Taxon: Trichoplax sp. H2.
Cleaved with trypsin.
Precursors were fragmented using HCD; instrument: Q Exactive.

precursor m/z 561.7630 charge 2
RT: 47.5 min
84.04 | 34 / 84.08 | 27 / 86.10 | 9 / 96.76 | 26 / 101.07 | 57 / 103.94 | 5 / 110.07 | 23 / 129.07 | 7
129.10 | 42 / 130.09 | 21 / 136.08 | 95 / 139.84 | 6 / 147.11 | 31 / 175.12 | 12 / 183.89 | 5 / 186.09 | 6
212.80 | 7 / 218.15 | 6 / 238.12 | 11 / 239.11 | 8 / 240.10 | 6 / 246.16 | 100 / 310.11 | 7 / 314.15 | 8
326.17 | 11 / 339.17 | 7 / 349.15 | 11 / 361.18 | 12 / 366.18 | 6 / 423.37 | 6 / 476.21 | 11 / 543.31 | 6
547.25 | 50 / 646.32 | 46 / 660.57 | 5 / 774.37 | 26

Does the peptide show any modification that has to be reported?
Modifications to report: none.

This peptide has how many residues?
The peptide has 10 residues.

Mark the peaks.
[(175.12, "y1"), (246.16, "y2"), (361.18, "y3"), (476.21, "y4"), (547.25, "y5"), (646.32, "y6"), (349.15, "b3"), (186.09, "int. GQ"), (314.15, "int. GQQ"), (84.04, "imm(Q-NH3)"), (101.07, "imm(Q)"), (136.08, "imm(Y)")]

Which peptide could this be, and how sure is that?
YGQQVADDAR - confident, 99%